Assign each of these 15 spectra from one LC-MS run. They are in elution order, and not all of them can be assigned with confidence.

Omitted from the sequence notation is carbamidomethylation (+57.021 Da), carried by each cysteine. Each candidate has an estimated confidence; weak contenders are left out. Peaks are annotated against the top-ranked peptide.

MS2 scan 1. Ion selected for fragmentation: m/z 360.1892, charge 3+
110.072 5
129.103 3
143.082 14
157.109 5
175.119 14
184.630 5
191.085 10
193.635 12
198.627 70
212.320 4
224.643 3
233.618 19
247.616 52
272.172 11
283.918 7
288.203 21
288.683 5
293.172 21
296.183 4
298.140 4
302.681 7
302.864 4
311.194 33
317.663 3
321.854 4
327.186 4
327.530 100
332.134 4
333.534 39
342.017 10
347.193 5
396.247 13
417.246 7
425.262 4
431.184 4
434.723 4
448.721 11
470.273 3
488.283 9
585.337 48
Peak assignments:
157.11	b(2)^2
175.12	y(1)
198.63	b(3)-H3PO4^2
247.62	b(3)^2
288.20	y(2)
293.17	y(5)^2
296.18	b(2)-NH3
298.14	internal PAE
327.53	parent-H3PO4^3
347.19	b(6)-H3PO4^2
396.25	b(3)-H3PO4
417.25	y(3)
470.27	y(4)-H2O
488.28	y(4)
585.34	y(5)
Sequence: RRT(+79.97)PAEIR
ID confidence: near certain, 99%
Mass error: +1.2 ppm; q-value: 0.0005; Organism: Homo sapiens

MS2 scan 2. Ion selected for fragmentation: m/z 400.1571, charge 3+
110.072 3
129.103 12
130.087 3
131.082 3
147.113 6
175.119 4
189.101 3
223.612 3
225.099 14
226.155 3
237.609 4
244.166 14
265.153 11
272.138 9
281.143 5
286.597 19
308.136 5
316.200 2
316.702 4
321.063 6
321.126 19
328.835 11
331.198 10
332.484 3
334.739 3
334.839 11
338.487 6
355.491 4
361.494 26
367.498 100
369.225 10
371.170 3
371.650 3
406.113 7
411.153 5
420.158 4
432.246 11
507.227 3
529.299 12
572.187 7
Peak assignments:
110.07	imm H
129.10	y(1)-H2O
130.09	y(1)-NH3
147.11	y(1)
225.10	b(2)
226.16	y(2)-H2O
244.17	y(2)
265.15	y(5)^2
286.60	b(5)-H3PO4^2
308.14	b(3)-H3PO4
331.20	y(3)
367.50	parent-H3PO4^3
406.11	b(3)
432.25	y(4)
507.23	y(9)-H3PO4^2
529.30	y(5)
572.19	b(5)-H3PO4
Sequence: SHT(+79.97)PS(+79.97)PTSPK
ID confidence: near certain, 98%
Mass error: +2.2 ppm; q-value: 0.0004; Organism: Homo sapiens

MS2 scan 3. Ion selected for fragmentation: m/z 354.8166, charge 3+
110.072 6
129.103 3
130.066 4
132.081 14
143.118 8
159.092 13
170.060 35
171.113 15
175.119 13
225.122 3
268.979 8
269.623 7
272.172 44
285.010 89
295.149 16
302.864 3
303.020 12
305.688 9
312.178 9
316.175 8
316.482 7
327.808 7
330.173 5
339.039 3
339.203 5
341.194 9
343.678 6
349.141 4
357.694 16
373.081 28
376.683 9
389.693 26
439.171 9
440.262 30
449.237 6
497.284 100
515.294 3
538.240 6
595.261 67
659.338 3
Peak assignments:
110.07	imm H
159.09	imm W
175.12	y(1)
225.12	y(3)^2
295.15	y(2)-NH3
312.18	y(2)
316.18	y(5)-H3PO4^2
349.14	parent-NH3^3
389.69	y(6)-H3PO4^2
449.24	y(3)
Sequence: WM(+15.99)S(+79.97)LHHR
ID confidence: near certain, 99%
Mass error: +1.3 ppm; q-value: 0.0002; Organism: Homo sapiens

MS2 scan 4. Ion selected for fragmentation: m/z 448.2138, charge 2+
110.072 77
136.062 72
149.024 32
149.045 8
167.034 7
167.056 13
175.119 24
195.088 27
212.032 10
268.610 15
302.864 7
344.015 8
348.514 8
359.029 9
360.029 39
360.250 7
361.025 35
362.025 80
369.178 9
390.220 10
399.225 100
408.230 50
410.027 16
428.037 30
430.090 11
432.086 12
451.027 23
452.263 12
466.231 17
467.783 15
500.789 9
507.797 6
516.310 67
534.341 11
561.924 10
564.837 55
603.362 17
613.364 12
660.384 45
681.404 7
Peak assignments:
110.07	imm H
175.12	y(1)
195.09	b(2)
399.23	parent-H3PO4^2
534.34	y(4)
603.36	y(5)-H3PO4
660.38	y(6)-H3PO4
Sequence: HGS(+79.97)FLVR
ID confidence: near certain, 99%
Mass error: +1.9 ppm; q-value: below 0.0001; Organism: Homo sapiens

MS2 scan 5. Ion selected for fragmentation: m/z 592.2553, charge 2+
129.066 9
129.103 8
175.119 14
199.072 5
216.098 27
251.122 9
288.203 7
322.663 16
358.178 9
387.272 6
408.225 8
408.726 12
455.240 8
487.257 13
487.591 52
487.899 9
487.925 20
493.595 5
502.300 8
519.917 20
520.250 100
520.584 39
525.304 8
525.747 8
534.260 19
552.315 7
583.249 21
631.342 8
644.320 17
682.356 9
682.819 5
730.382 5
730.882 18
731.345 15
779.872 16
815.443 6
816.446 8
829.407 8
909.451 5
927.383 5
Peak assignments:
175.12	y(1)
288.20	y(2)
387.27	y(3)
502.30	y(4)
583.25	parent-H2O^2
631.34	y(5)
829.41	y(7)-H3PO4
927.38	y(7)
Sequence: QQS(+79.97)EEDVLR
ID confidence: very likely, 90%
Mass error: +3.6 ppm; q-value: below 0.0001; Organism: Homo sapiens

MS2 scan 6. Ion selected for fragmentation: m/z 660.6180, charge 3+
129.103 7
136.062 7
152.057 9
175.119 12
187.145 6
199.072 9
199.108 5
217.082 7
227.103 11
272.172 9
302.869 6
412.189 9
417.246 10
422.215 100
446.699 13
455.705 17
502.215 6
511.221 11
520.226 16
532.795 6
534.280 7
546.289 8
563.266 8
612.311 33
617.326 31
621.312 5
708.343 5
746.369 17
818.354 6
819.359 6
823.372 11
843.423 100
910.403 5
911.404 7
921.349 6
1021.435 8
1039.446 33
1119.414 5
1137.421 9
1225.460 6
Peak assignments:
175.12	y(1)
199.07	internal SE-H2O
199.11	internal EP-CO
217.08	internal SE
227.10	internal EP
412.19	b(9)-H3PO4^2
417.25	y(3)
422.22	y(7)^2
455.71	b(10)-H3PO4^2
520.23	b(11)-H3PO4^2
534.28	b(6)-H3PO4
546.29	y(4)
617.33	y(5)
621.31	b(7)-H3PO4
708.34	b(8)-H3PO4
746.37	y(6)
823.37	b(9)-H3PO4
843.42	y(7)
910.40	b(10)-H3PO4
921.35	b(9)
1039.45	b(11)-H3PO4
1119.41	b(11)-H2O
1137.42	b(11)
Sequence: GRGPPS(+79.97)SSDSEPEAELER
ID confidence: toss-up, 55%
Next best: GRGPPSS(+79.97)SDSEPEAELER [long shot, 30%]; GRGPPSSS(+79.97)DSEPEAELER [long shot, 10%]
Too few site-determining ions to place the modification firmly.
Organism: Homo sapiens

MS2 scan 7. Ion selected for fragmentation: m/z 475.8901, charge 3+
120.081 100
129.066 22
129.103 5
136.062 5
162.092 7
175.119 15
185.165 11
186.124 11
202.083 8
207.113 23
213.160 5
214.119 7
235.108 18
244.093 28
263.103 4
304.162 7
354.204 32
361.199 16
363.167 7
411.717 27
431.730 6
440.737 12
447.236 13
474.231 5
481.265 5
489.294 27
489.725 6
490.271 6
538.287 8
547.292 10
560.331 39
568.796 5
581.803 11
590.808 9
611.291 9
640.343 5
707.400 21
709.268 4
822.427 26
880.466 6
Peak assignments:
120.08	imm F
175.12	y(1)
207.11	a(2)
235.11	b(2)
304.16	y(2)
440.74	y(8)-H3PO4^2
474.23	y(4)-H3PO4
489.73	y(8)^2
490.27	y(9)-H3PO4^2
547.29	y(10)-H3PO4^2
590.81	y(11)-H3PO4^2
611.29	y(5)-H3PO4
709.27	y(5)
880.47	y(8)-H3PO4
Sequence: FSNVGLVHTS(+79.97)ER
ID confidence: likely, 65%
Next best: FSNVGLVHT(+79.97)SER [long shot, 35%]
Too few site-determining ions to place the modification firmly.
Organism: Homo sapiens

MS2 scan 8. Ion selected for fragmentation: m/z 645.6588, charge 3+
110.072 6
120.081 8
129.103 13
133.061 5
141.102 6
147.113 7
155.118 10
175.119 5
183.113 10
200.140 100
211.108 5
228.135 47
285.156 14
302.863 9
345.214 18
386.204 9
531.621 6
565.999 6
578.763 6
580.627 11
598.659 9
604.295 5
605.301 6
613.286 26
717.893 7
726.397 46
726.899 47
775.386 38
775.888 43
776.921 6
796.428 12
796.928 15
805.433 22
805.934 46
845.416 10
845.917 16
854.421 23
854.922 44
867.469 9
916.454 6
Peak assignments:
129.10	y(1)-H2O
147.11	y(1)
200.14	a(2)
211.11	b(2)-NH3
228.14	b(2)
285.16	b(3)
345.21	y(3)
386.20	b(4)
726.40	y(14)-H3PO4^2
726.90	y(14)-H3PO4^2 isotope
775.39	y(14)^2
775.89	y(14)^2 isotope
776.92	y(15)-H3PO4^2
805.43	y(16)-H3PO4^2
845.42	y(16)-H2O^2
845.92	y(16)-H2O^2 isotope
854.42	y(16)^2
854.92	y(16)^2 isotope
Sequence: NLGTPTSSTPRPSIT(+79.97)PTK
ID confidence: toss-up, 60%
Next best: NLGTPTSSTPRPS(+79.97)ITPTK [long shot, 10%]; NLGTPTSST(+79.97)PRPSITPTK [long shot, 5%]; NLGTPTSS(+79.97)TPRPSITPTK [long shot, 5%]
Too few site-determining ions to place the modification firmly.

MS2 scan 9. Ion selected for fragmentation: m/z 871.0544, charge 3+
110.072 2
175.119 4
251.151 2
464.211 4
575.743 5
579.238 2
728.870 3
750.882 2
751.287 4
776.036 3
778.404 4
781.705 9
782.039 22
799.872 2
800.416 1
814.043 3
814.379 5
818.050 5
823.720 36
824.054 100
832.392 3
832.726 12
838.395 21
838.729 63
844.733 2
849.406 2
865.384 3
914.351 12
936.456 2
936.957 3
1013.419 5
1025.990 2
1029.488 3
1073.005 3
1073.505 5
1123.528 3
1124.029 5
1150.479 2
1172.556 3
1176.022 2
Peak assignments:
110.07	imm H
175.12	y(1)
464.21	y(4)
575.74	y(10)^2
579.24	y(5)
750.88	b(16)-H3PO4^2
751.29	y(7)
781.71	y(23)^3
782.04	y(23)^3 isotope
799.87	b(16)^2
800.42	b(17)-H3PO4^2
838.40	parent-H3PO4^3
838.73	parent-H3PO4^3 isotope
849.41	b(17)^2
865.38	parent-NH3^3
914.35	y(8)
936.46	y(18)^2
936.96	y(18)^2 isotope
1013.42	y(9)
1029.49	y(20)^2
1073.01	y(21)^2
1073.51	y(21)^2 isotope
1123.53	y(22)^2
1124.03	y(22)^2 isotope
1150.48	y(10)
Sequence: TS(+79.97)PTSGEGARPGGIIHVYGDDSSDR
ID confidence: likely, 75%
Next best: T(+79.97)SPTSGEGARPGGIIHVYGDDSSDR [long shot, 15%]
Too few site-determining ions to place the modification firmly.
Organism: Homo sapiens

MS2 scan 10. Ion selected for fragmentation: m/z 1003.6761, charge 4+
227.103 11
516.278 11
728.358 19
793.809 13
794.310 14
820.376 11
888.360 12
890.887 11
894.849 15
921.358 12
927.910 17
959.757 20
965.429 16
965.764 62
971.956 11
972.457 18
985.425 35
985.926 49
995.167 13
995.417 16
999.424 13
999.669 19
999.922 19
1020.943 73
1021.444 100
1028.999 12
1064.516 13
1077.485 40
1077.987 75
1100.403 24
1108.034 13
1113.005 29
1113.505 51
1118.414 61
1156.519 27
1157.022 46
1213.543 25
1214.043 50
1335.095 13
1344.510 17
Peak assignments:
227.10	internal PE
516.28	y(5)
728.36	y(7)
793.81	b(14)^2
794.31	b(14)^2 isotope
888.36	b(8)
921.36	b(17)-NH3^2
927.91	y(18)^2
965.43	y(28)^3
971.96	y(20)-H3PO4^2
972.46	y(20)-H3PO4^2 isotope
985.43	y(19)^2
985.93	y(19)^2 isotope
999.42	parent-NH3^4
999.67	parent-NH3^4 isotope
999.92	parent-NH3^4 2nd isotope
1020.94	y(20)^2
1021.44	y(20)^2 isotope
1077.49	y(21)^2
1077.99	y(21)^2 isotope
1100.40	b(10)-H2O
1113.01	y(22)^2
1113.51	y(22)^2 isotope
1118.41	b(10)
1156.52	y(23)^2
1157.02	y(23)^2 isotope
1213.54	y(24)^2
1214.04	y(24)^2 isotope
1344.51	b(12)
Sequence: EDEKGDDVDDPENQNSALADTDASGGLTKES(+79.97)PDTNGPK
ID confidence: likely, 75%
Next best: EDEKGDDVDDPENQNSALADTDAS(+79.97)GGLTKESPDTNGPK [long shot, 5%]; EDEKGDDVDDPENQNSALADTDASGGLT(+79.97)KESPDTNGPK [long shot, 5%]
Too few site-determining ions to place the modification firmly.
Organism: Homo sapiens

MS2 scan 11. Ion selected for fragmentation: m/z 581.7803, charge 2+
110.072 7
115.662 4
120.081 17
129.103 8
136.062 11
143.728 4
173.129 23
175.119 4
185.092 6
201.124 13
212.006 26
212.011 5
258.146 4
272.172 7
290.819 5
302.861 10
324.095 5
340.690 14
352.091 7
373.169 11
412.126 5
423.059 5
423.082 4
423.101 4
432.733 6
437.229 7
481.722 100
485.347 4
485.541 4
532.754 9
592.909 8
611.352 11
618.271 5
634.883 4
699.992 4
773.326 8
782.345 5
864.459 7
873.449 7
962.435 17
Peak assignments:
173.13	a(2)
175.12	y(1)
185.09	internal PS
201.12	b(2)
272.17	y(2)
340.69	y(6)-H3PO4^2
352.09	internal PSS(+79.97)
432.73	y(8)-H3PO4^2
481.72	y(8)^2
611.35	y(5)
864.46	y(8)-H3PO4
962.44	y(8)
Sequence: SLPSS(+79.97)PELPR
ID confidence: very likely, 95%
Mass error: +2.5 ppm; Organism: Homo sapiens

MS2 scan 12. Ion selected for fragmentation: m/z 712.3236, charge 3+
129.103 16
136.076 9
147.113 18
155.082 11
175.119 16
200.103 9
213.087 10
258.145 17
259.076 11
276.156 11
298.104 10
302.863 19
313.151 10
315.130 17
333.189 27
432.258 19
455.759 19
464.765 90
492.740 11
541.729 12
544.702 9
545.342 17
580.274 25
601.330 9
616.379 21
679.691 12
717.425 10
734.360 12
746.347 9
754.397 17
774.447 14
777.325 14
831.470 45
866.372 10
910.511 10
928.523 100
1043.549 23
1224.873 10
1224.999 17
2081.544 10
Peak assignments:
155.08	internal PG
175.12	y(1)
200.10	internal AQ
213.09	b(2)-CH4SO
258.15	internal VSA
259.08	b(2)-H2O
313.15	internal PGGT
315.13	internal AQD
333.19	y(3)
432.26	y(4)
455.76	y(10)-H2O^2
464.77	y(10)^2
545.34	y(5)
580.27	internal PPAAQD
616.38	y(6)
717.43	y(7)
754.40	y(16)^2
774.45	y(8)
831.47	y(9)
866.37	b(9)-H3PO4
910.51	y(10)-H2O
928.52	y(10)
1043.55	y(11)
Sequence: EM(+15.99)S(+79.97)PSPPAAQDPGGTALVSAR
ID confidence: toss-up, 50%
Next best: EM(+15.99)SPS(+79.97)PPAAQDPGGTALVSAR [toss-up, 45%]
Too few site-determining ions to place the modification firmly.
Organism: Homo sapiens

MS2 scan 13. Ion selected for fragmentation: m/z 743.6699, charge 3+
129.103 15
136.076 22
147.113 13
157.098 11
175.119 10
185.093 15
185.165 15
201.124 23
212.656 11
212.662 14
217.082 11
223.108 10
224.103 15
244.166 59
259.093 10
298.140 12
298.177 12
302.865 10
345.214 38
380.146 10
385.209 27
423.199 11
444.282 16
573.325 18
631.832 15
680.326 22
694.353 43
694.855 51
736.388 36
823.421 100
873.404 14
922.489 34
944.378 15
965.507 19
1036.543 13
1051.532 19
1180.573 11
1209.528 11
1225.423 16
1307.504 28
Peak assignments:
129.10	y(1)-H2O
136.08	imm Y
147.11	y(1)
157.10	a(2)
185.09	b(2)
201.12	internal LS
217.08	internal SE
244.17	y(2)
259.09	internal EE
298.18	b(3)
345.21	y(3)
380.15	internal SYE
385.21	b(4)
444.28	y(4)
573.33	y(5)
680.33	b(7)-H3PO4
736.39	y(6)
823.42	y(7)
922.49	y(8)
944.38	b(9)-H2O
1051.53	y(9)
1180.57	y(10)
1209.53	b(12)-H3PO4
1307.50	b(12)
Sequence: SPLSPDT(+79.97)PSSEEVSYEVTPK
ID confidence: likely, 80%
Next best: SPLSPDTPS(+79.97)SEEVSYEVTPK [long shot, 10%]; SPLS(+79.97)PDTPSSEEVSYEVTPK [long shot, 5%]
Too few site-determining ions to place the modification firmly.
Organism: Homo sapiens

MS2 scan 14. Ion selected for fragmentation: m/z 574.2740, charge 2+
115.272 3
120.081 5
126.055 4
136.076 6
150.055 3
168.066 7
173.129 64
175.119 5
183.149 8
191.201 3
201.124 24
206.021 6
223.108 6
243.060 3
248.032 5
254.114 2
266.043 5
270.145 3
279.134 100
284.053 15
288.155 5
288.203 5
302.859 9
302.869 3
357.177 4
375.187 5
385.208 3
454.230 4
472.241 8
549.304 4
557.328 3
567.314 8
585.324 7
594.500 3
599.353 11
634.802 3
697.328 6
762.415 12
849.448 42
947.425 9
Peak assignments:
136.08	imm Y
173.13	a(2)
175.12	y(1)
201.12	b(2)
270.15	b(3)-H2O
288.16	b(3)
288.20	y(2)
599.35	y(5)-H3PO4
697.33	y(5)
762.42	y(6)-H3PO4
849.45	y(7)-H3PO4
947.43	y(7)
Sequence: SLSYS(+79.97)EILR
ID confidence: near certain, 99%
Mass error: +1.1 ppm; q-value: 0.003; Organism: Homo sapiens

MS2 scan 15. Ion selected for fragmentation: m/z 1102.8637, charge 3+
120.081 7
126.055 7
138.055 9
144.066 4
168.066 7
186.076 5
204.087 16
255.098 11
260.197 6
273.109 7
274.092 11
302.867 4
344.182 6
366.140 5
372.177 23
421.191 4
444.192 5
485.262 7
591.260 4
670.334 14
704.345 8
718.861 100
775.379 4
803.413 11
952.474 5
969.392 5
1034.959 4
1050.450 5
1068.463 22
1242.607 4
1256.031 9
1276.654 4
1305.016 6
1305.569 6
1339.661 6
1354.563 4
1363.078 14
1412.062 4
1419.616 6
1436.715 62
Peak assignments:
120.08	imm F
421.19	internal CFL
444.19	internal PSVC
591.26	internal PSVCF
670.33	y(12)^2
704.35	internal PSVCFL
718.86	y(13)^2
969.39	b(10)
1050.45	b(11)-H2O
1068.46	b(11)
1242.61	y(11)
1339.66	y(12)
1436.72	y(13)
Sequence: VLSS(+79.97)SGSEAAVPSVCFLVPPPNQEAQEAVTR
ID confidence: long shot, 15%
Next best: VLS(+79.97)SSGSEAAVPSVCFLVPPPNQEAQEAVTR [long shot, 15%]; VLSSS(+79.97)GSEAAVPSVCFLVPPPNQEAQEAVTR [long shot, 15%]; VLSSSGS(+79.97)EAAVPSVCFLVPPPNQEAQEAVTR [long shot, 10%]
Too few site-determining ions to place the modification firmly.

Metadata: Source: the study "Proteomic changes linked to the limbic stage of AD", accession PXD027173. The sample was taken from Homo sapiens. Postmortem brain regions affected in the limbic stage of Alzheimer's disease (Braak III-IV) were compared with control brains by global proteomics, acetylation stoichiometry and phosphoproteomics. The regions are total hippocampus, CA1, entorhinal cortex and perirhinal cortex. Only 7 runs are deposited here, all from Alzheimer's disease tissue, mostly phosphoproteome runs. Sample conditions: material: brain tissue, entorhinal cortex; clinical group: Alzheimer's disease (Braak stage III-IV); extract: Fe(III)-IMAC phosphopeptide enrichment. Protein cleavage by trypsin. The instrument in this experiment was Q Exactive HF; ions were fragmented by HCD.